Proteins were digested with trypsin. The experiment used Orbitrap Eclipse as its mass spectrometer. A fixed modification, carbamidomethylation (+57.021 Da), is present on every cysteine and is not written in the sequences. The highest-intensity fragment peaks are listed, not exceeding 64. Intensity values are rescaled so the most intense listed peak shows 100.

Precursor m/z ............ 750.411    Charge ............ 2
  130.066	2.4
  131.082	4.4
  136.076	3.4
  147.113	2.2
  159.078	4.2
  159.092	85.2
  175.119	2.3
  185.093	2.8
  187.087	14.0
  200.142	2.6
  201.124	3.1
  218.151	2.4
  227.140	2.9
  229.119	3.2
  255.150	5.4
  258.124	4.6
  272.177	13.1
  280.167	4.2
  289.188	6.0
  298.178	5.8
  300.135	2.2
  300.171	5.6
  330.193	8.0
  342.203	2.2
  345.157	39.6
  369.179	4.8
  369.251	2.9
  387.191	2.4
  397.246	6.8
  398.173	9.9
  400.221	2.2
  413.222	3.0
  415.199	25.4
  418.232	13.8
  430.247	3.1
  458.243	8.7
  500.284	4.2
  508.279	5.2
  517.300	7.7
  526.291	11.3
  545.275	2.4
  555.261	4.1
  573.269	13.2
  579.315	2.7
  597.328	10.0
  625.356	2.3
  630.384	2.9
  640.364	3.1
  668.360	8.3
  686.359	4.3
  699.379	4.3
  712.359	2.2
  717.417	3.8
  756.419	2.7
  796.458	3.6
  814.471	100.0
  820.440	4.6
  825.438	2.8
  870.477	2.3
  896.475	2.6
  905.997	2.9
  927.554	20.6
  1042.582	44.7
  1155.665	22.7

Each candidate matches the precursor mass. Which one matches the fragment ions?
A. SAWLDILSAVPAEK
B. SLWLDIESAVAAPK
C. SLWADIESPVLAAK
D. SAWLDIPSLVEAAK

Answer: D

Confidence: 99%
Peak identities: a2 (131.082) | y1 (147.113) | b2 (159.078) | immonium W (159.092) | internal PS (185.093) | y2-18 (200.142) | y2-17 (201.124) | y2 (218.151) | internal LD (229.119) | internal AW (258.124) | internal WL-28 (272.177) | internal IPS-18 (280.167) | y3 (289.188) | internal IPS (298.178) | internal WL (300.171) | internal LDI (342.203) | b3 (345.157) | internal PSLV (397.246) | y4-18 (400.221) | internal WLD (415.199) | y4 (418.232) | a4 (430.247) | b4 (458.243) | y5 (517.300) | internal PSLVE (526.291) | a5 (545.275) | b5-18 (555.261) | b5 (573.269) | internal PSLVEA (597.328) | y6 (630.384) | b6 (686.359) | y7 (717.417) | y8-18 (796.458) | y8 (814.471) | y9 (927.554) | y10 (1042.582) | y11 (1155.665)